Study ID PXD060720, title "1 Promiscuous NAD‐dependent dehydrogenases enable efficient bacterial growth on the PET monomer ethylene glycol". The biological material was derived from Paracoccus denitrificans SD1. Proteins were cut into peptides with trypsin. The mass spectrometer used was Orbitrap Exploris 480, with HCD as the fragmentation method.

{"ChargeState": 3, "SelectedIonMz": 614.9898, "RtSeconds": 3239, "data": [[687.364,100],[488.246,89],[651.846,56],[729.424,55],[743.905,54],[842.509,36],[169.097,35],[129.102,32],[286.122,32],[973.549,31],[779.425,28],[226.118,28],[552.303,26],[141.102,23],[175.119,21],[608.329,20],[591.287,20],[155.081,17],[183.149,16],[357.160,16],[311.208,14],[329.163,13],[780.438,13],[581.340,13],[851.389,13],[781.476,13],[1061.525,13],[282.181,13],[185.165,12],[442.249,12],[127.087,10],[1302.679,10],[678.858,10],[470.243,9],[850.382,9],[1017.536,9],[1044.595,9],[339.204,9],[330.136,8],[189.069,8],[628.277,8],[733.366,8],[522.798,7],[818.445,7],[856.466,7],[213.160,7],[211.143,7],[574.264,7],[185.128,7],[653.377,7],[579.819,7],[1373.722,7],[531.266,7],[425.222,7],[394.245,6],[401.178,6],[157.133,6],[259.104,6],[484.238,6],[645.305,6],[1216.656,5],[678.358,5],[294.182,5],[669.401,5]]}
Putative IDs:
1. MGPALASGNAMILKPSER	confident
Mods: none
Elemental formula: C78H135N23O24S2
Theoretical neutral mass: 1841.9492 Da
Explained intensity: 73%
Bonds covered: 14 of 17
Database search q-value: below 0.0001
Explained peaks:
127.087 int GP-28
141.102 int PA-28
155.081 int GP
157.133 int AL-28
169.097 int PA
175.119 y1
185.128 int AL
189.069 b2
226.118 int GPA
259.104 int SGN
282.181 int PAL
286.122 b3
329.163 a4
339.204 int GPAL
357.160 b4
442.249 a5
470.243 b5
488.246 y4
522.798 y9(2+)
552.303 y16(3+)
579.819 y10(2+)
608.329 y11(2+)
651.846 y12(2+)
678.358 b14(2+)
687.364 y13(2+)
729.424 y6
743.905 y14(2+)
779.425 y15(2+)
842.509 y7
856.466 y17(2+)
973.549 y8
1044.595 y9
1302.679 y12
1373.722 y13